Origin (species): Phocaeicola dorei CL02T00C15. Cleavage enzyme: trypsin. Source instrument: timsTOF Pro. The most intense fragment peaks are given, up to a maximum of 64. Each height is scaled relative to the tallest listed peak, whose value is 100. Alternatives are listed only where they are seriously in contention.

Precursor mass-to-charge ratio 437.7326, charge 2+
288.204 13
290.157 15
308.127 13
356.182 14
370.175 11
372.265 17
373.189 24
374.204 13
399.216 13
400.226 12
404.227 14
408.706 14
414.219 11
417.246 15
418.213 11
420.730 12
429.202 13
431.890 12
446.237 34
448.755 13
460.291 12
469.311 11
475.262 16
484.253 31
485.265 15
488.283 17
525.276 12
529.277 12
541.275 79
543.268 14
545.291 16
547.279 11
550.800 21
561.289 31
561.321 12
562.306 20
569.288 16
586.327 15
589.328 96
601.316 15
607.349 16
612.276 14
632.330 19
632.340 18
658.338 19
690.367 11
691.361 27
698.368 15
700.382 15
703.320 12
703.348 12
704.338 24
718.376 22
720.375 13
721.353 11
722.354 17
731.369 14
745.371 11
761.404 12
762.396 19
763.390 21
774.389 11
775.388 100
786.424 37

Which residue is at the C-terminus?
Arginine, i.e. R.

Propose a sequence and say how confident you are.
1. VGETAEIR, very strong

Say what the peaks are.
288.204 (y2) | 417.246 (y3) | 488.283 (y4) | 589.328 (y5) | 718.376 (y6) | 775.388 (y7) | 400.226 (y3-NH3)

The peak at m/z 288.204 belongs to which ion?
Peak at m/z 288.204, assigned y2: the last 2 residues (IR), charge 1+.

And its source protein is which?
DUF3872 domain-containing protein (F2Z07_05515, A0A6L3IVY0), residues 51 to 58; the same sequence is also encoded elsewhere (other genes: 6).